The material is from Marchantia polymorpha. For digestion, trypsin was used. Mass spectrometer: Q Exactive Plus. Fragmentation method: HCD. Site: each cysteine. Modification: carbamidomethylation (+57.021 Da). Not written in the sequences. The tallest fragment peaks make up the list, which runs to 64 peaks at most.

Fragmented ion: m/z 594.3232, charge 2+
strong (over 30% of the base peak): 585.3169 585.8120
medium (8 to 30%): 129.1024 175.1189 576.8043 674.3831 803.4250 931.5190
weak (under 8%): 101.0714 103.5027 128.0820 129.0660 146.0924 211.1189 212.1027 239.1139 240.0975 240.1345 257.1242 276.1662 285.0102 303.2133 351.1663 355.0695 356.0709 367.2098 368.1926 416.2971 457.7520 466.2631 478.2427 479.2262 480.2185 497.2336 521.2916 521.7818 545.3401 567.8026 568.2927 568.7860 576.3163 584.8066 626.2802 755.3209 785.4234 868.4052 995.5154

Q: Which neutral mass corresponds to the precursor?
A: The neutral mass is 1186.632 Da, from (m/z − 1.00728) × 2.

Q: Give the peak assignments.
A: 175.1189 y1, 303.2133 y2, 416.2971 y3, 545.3401 y4, 674.3831 y5, 803.4250 y6, 931.5190 y7, 466.2631 y7++, 257.1242 b2, 457.7520 y7-NH3++, 521.2916 y8-H2O++, 521.7818 y8-NH3++, 239.1139 b2-H2O, 240.0975 b2-NH3, 367.2098 b3-H2O, 368.1926 b3-NH3, 497.2336 b4-NH3, 626.2802 b5-NH3, 755.3209 b6-NH3, 868.4052 b7-NH3, 995.5154 b8-H2O, 101.0714 a1, 585.3169 precursor-H2O++, 585.8120 precursor-NH3++

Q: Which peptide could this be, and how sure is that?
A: QQKEEELKR - near certain

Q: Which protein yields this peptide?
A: V-type proton ATPase subunit C (AXG93_523s1180, A0A176VX99), residues 258 to 266 (shared; other genes: 1).

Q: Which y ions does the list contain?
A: y1, y2, y3, y4, y5, y6 and y7.